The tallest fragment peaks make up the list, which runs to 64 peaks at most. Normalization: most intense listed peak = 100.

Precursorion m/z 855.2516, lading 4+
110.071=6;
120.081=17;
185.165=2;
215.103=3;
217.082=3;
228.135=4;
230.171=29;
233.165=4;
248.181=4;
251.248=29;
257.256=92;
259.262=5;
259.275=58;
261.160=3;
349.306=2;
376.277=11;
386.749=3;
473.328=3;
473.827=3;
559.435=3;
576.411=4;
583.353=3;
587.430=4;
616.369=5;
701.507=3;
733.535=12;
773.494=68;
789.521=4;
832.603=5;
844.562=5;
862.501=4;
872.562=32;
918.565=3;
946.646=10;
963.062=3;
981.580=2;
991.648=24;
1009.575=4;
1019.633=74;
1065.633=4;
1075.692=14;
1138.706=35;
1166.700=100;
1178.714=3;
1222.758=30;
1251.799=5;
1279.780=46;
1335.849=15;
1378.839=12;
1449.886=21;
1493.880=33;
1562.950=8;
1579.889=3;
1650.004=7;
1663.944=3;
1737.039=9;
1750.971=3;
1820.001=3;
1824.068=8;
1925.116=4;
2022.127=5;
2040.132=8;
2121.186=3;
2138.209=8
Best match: no peptide assigned
Neutral mass: 3416.977 Da

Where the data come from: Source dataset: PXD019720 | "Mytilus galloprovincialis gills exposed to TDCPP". Sampled organism(s): Mytilus galloprovincialis. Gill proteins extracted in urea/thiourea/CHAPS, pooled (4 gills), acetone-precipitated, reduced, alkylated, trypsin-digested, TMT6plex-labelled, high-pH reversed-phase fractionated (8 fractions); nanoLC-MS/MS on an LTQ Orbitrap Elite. Proteolysis: trypsin. The data come from LTQ Orbitrap Elite.